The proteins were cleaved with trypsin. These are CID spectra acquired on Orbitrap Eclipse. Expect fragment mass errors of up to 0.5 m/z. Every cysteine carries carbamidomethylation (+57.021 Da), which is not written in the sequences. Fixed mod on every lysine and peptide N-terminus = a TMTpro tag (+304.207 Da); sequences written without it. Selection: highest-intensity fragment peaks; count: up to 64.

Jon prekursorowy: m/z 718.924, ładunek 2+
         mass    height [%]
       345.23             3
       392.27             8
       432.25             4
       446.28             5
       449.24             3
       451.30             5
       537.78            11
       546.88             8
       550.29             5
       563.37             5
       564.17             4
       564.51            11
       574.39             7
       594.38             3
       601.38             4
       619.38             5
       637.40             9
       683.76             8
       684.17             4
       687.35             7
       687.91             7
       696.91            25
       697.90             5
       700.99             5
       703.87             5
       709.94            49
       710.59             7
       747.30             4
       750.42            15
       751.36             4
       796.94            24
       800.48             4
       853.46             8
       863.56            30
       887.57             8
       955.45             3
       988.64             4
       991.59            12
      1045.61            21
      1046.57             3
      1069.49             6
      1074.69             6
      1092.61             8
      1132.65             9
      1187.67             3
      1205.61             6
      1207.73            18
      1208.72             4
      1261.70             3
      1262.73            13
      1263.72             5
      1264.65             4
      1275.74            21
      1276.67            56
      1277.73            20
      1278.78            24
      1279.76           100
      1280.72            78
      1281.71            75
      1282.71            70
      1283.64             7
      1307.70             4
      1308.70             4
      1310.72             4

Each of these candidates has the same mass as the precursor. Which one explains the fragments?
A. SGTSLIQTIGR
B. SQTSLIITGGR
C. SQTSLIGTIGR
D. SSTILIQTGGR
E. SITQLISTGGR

Answer: A

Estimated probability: 99%
Annotated peaks: 709.94 (prec-H2O^2), 863.56 (b6), 1045.61 (y10), 750.42 (b5), 1262.73 (b10), 991.59 (b7), 637.40 (b4), 887.57 (y8), 1092.61 (b8), 392.27 (b1), 574.39 (y5), 687.35 (y6), 1205.61 (b9), 1074.69 (b8-H2O), 550.29 (b3), 1263.72 (b10 iso1), 619.38 (b4-H2O), 446.28 (y4), 988.64 (y9), 800.48 (y7), 751.36 (b5 iso1), 1046.57 (y10 iso1), 449.24 (b2), 1187.67 (b9-H2O), 345.23 (y3)